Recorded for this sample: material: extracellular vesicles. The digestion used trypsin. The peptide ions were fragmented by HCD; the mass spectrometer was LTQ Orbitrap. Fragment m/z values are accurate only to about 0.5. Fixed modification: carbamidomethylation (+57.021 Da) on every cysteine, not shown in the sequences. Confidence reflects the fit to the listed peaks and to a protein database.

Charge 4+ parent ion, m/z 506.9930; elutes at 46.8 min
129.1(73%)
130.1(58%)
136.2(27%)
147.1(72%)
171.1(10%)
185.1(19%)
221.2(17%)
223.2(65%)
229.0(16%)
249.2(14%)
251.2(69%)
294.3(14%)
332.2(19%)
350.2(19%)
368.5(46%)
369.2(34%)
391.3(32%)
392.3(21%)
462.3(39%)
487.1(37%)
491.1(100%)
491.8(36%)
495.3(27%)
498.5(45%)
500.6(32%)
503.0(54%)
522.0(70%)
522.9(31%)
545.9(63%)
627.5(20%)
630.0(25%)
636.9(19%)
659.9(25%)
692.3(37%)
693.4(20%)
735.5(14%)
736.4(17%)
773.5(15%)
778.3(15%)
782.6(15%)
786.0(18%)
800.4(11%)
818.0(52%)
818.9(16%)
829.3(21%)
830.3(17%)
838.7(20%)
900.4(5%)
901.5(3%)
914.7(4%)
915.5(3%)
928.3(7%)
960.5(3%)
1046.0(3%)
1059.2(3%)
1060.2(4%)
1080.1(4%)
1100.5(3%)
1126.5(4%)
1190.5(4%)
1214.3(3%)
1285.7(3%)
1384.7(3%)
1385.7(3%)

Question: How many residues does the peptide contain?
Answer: 17 amino acid residues.

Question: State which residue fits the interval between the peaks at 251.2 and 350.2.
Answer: The step is 99.0; valine (V) has residue mass 99.1 and matches it.

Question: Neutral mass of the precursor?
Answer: Evaluating 4 × (m/z − 1.00728) gives 2023.943 Da.

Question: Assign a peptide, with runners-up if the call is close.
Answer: HLVENNKDM(+15.99)VHDDAPFK
Est. probability: 99%

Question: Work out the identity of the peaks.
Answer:
m/z 129.1: y1-H2O
m/z 147.1: y1
m/z 223.2: a2
m/z 251.2: b2
m/z 294.3: y2
m/z 332.2: b3-H2O
m/z 350.2: b3
m/z 391.3: y3
m/z 462.3: y4
m/z 522.0: b13+++
m/z 545.9: b14+++
m/z 630.0: y16+++
m/z 659.9: y11++
m/z 692.3: y6
m/z 693.4: y6 M+1
m/z 773.5: b13-H2O++
m/z 782.6: b13++
m/z 818.0: b14++
m/z 829.3: y7
m/z 838.7: y14++
m/z 928.3: y8
m/z 1190.5: y10

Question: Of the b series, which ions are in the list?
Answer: b2, b3, b13 and b14.